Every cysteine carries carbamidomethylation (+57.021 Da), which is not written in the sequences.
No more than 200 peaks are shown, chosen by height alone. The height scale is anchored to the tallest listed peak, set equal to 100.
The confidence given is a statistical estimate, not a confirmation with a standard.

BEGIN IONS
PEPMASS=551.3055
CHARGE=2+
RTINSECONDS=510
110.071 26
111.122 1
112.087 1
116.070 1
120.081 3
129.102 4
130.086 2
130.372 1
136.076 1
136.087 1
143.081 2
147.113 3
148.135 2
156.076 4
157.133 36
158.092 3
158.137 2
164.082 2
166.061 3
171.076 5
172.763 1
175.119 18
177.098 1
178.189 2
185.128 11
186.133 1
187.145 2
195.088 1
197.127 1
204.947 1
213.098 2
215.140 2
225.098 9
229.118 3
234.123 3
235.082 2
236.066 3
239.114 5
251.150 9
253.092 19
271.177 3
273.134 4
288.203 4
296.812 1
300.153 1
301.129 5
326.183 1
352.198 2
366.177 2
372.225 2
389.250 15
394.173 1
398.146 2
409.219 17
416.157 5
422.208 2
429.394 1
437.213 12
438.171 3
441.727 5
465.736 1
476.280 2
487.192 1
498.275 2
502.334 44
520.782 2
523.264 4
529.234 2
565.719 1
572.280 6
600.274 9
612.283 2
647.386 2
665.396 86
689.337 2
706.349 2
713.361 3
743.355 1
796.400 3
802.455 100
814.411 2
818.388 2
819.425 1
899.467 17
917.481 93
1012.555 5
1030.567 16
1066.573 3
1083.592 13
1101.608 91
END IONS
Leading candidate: ALDHYLTLR
Certainty: confident
Alternative assignments: n/a
PTMs: none
Elemental formula: C50H80N14O14
Calculated mass: 1100.5978 Da
Mass error: -1.3 ppm
Intensity explained: 85%
Cleavages seen: 8 of 8
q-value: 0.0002
Order taken from the database: none
Fragment ions:
y1 +R: 175.119
y2 +L: 288.203
y3 +T: 389.250
y4 +L: 502.334
y5 +Y: 665.396
y6 +H: 802.455
y7 +D: 917.481
y8 +L: 1030.567
b2 +AL: 185.128
b3 +D: 300.153
b4 +H: 437.213
b5 +Y: 600.274
b6 +L: 713.361
b7 +T: 814.411
y1-NH3: 158.092
y2-NH3: 271.177
y3-NH3: 372.225
y5-H2O: 647.386
y7-H2O: 899.467
y8-H2O: 1012.555
b7-H2O: 796.400
a2: 157.133
a4: 409.219
a5: 572.280
parent: 1101.608
internal-LT-CO: 187.145
internal-LT-H2O: 197.127
internal-LT: 215.140
internal-DH-CO: 225.098
internal-LD: 229.118
internal-DH: 253.092
internal-HY-CO: 273.134
internal-HY: 301.129
internal-LDH: 366.177
internal-DHY: 416.157
imm H: 110.071
imm R-NH3: 112.087
imm Y: 136.076
a2+i: 158.137
b2+i: 186.133

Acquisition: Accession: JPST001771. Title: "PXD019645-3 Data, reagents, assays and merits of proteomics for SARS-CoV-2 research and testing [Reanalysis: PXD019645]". Conditions of this sample: material: cells. Protease for the digest: trypsin. Tandem mass spectra were obtained on Orbitrap Fusion Lumos.